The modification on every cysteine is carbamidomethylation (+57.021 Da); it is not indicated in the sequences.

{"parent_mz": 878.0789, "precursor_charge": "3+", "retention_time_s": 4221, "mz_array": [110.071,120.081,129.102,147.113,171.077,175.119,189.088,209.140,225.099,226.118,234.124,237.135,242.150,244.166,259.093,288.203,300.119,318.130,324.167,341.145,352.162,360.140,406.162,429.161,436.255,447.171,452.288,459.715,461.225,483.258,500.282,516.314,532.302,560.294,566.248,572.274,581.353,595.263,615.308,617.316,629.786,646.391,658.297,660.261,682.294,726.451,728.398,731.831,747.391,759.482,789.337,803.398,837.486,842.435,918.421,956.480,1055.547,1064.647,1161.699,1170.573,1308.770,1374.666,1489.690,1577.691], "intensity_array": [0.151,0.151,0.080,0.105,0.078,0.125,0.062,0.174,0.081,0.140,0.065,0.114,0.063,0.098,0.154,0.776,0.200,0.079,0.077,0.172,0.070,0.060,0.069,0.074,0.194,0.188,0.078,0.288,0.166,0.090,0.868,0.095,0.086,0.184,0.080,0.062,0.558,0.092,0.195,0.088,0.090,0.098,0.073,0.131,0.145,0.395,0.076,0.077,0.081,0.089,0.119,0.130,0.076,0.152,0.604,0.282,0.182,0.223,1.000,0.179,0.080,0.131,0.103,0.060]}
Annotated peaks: 110.071 = H immonium, 120.081 = F immonium, 175.119 = y1, 209.140 = a2, 225.099 = int SH, 226.118 = int PQ, 237.135 = b2, 288.203 = y2, 324.167 = b3, 341.145 = int DPQ, 459.715 = b8^2, 461.225 = b4, 483.258 = y4-NH3, 500.282 = y4, 532.302 = a5, 560.294 = b5, 572.274 = b10^2, 615.308 = y5, 617.316 = b6, 629.786 = b11^2, 658.297 = b12^2, 660.261 = int PQN(deam)GFD, 728.398 = y6, 731.831 = b13^2, 789.337 = b14^2, 803.398 = b7, 842.435 = y7, 918.421 = b8, 956.480 = y8, 1055.547 = y9, 1170.573 = y10, 1374.666 = y12, 1489.690 = y13, 1577.691 = b14
Suggested sequence: HVSHVGWDPQN(deam)GFDVNNLDPDLR
Chance of being right: 99%
Theoretical neutral mass: 2631.2102 Da | Precursor mass error: +1.8 ppm | Cleavages seen: 19 of 22 | From protein: Actin nucleation-promoting factor WAS (WAS, P42768) | Taxon: Homo sapiens | Precursor neutral mass: 2631.215 Da | Residues whose order the peaks leave open: H1-V2, P9-Q10, P20-D21

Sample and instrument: The sample derives from Homo sapiens. Sample conditions: clinical group: histologically normal; time: adult; material: natural killer cells; extract: SDS-PAGE gel protein fractionation; method: gel fractionation, LTQ Orbitrap Elite; fraction: 12. Digested with trypsin. Fragmentation was carried out by HCD.